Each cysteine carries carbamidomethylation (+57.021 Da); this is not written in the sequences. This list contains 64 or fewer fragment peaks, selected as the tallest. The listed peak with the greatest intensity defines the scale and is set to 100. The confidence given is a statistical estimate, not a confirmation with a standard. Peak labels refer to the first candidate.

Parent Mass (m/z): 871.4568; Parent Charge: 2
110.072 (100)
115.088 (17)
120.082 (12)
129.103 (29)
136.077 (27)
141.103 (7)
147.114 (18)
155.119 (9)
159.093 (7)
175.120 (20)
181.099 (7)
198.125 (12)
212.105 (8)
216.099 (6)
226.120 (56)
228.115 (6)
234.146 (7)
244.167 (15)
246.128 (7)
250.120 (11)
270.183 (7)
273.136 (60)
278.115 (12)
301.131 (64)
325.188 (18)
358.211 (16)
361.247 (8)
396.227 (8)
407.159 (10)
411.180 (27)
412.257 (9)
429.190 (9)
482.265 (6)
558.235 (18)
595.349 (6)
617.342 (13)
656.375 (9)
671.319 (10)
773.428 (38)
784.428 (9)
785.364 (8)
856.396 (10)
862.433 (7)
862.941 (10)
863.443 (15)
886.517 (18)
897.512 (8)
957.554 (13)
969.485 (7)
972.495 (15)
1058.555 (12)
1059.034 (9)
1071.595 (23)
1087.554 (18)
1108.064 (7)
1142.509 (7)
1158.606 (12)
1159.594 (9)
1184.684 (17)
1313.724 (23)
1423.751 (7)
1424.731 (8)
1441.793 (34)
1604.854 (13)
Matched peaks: 110.072 imm H | 136.077 imm Y | 175.120 y1 | 270.183 internal IGV | 273.136 a2 | 301.131 b2 | 411.180 b3-H2O | 412.257 internal LNAI | 429.190 b3 | 558.235 b4 | 617.342 y6 | 671.319 b5 | 773.428 y8 | 785.364 b6 | 856.396 b7 | 862.941 p-NH3 2+ | 863.443 p-NH3 2+ isotope | 886.517 y9 | 957.554 y10 | 969.485 b8 | 1071.595 y11 | 1184.684 y12 | 1313.724 y13 | 1441.793 y14 | 1604.854 y15
Proposed sequence: HYQELNAIGVGSIANR (99%)
Mods: none
Precursor error: +4.8 ppm
Share of listed intensity explained: 57%
Backbone bonds with an ion: 10 of 15
Source protein: Slk19p (KER1, Q5ADT0)
Position in protein: 267-282
Protein's organism: Candida albicans

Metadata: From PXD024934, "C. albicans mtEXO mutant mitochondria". The sample analysed here came from Candida albicans. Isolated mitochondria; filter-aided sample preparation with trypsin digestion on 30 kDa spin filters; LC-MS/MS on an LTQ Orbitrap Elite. Recorded for this sample: material: isolated mitochondria; extract: FASP trypsin digest. Digested with trypsin. Precursors were fragmented using HCD; instrument: LTQ Orbitrap Elite.